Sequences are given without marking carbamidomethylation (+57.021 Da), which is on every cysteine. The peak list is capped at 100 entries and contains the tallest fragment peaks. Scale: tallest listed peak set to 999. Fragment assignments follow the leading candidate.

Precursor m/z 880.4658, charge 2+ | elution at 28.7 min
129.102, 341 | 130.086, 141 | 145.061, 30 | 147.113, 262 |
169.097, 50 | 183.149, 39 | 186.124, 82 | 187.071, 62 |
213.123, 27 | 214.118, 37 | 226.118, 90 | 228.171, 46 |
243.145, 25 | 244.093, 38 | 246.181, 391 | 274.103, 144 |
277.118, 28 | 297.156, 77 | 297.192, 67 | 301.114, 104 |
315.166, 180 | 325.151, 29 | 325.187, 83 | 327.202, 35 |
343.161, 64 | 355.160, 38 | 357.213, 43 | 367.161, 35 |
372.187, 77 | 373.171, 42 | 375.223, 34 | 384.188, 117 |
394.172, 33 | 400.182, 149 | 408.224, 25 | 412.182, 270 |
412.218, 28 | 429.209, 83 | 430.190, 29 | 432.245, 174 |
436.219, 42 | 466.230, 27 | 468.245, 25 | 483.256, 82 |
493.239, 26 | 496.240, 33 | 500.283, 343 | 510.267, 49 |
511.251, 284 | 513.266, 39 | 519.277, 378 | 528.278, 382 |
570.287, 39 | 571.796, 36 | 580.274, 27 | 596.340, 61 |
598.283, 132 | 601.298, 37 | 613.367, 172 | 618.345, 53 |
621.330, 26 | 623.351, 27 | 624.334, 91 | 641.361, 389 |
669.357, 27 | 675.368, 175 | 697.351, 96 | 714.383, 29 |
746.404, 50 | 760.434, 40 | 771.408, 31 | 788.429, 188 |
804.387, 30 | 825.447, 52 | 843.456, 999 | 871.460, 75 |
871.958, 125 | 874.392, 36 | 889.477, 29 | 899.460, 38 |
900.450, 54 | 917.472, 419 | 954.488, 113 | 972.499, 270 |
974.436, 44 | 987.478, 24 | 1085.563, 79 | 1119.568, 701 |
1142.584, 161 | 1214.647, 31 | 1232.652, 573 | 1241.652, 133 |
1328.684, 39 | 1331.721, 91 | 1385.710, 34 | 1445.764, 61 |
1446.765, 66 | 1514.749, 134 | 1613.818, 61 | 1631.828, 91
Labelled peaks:
| m/z | ion |
|---|---|
| 147.113 | y1 +K |
| 246.181 | y2 +V |
| 375.223 | y3 +E |
| 432.245 | y4 +G |
| 519.277 | y5 +S |
| 618.345 | y6 +V |
| 675.368 | y7 +G |
| 746.404 | y8 +A |
| 843.456 | y9 +P |
| 972.499 | y10 +E |
| 1119.568 | y11 +F |
| 1232.652 | y12 +I |
| 1331.721 | y13 +V |
| 1445.764 | y14 +N |
| 1631.828 | y16 +GE |
| 186.124 | b2 +KG |
| 315.166 | b3 +E |
| 429.209 | b4 +N |
| 528.278 | b5 +V |
| 641.361 | b6 +I |
| 788.429 | b7 +F |
| 917.472 | b8 +E |
| 1085.563 | b10 +PA |
| 1142.584 | b11 +G |
| 571.796 | b11^2+ |
| 1241.652 | b12 +V |
| 621.330 | b12^2+ |
| 1328.684 | b13 +S |
| 1385.710 | b14 +G |
| 1514.749 | b15 +E |
| 1613.818 | b16 +V |
| 129.102 | y1-H2O |
| 130.086 | y1-NH3 |
| 228.171 | y2-H2O |
| 357.213 | y3-H2O |
| 825.447 | y9-H2O |
| 954.488 | y10-H2O |
| 1214.647 | y12-H2O |
| 714.383 | y14-H2O^2+ |
| 169.097 | b2-NH3 |
| 297.156 | b3-H2O |
| 412.182 | b4-NH3 |
| 510.267 | b5-H2O |
| 511.251 | b5-NH3 |
| 623.351 | b6-H2O |
| 624.334 | b6-NH3 |
| 771.408 | b7-NH3 |
| 899.460 | b8-H2O |
| 900.450 | b8-NH3 |
| 500.283 | a5 |
| 613.367 | a6 |
| 760.434 | a7 |
| 889.477 | a8 |
| 871.460 | prec-H2O^2+ |
| 871.958 | prec-NH3^2+ |
| 145.061 | internal-SG |
| 187.071 | internal-GE |
| 214.118 | internal-NV |
| 226.118 | internal-PAG |
| 244.093 | internal-EN |
| 274.103 | internal-SGE |
| 277.118 | internal-FE |
| 301.114 | internal-GEN |
| 325.151 | internal-ENV-H2O |
| 325.187 | internal-PAGV |
| 327.202 | internal-NVI |
| 343.161 | internal-ENV |
| 355.160 | internal-EPAG |
| 373.171 | internal-VSGE |
| 400.182 | internal-GENV |
| 412.218 | internal-PAGVS |
| 1446.765 | y14 isotope |
Candidates:
#1 KGENVIFEPAGVSGEVK (99%)
Molecular formula: C78H126N20O26; Calculated monoisotopic mass: 1758.9152 Da; Precursor error: +1.0 ppm; Matched intensity: 89%; Cleavages seen: 16 of 16; Protein's organism: Methanothermobacter thermautotrophicus; Neutral mass: 1758.917 Da; Stretches of unproven order: none

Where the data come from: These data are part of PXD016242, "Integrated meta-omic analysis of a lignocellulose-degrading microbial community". The sample: organism: SEM1b microbial consortium (Ruminiclostridium thermocellum, Coprothermobacter proteolyticus, Methanothermobacter thermautotrophicus and others); material: cells from culture; medium: spruce cellulose medium; time: 23 h. Cleaved with trypsin. Fragment spectra were generated by HCD and measured on Q Exactive.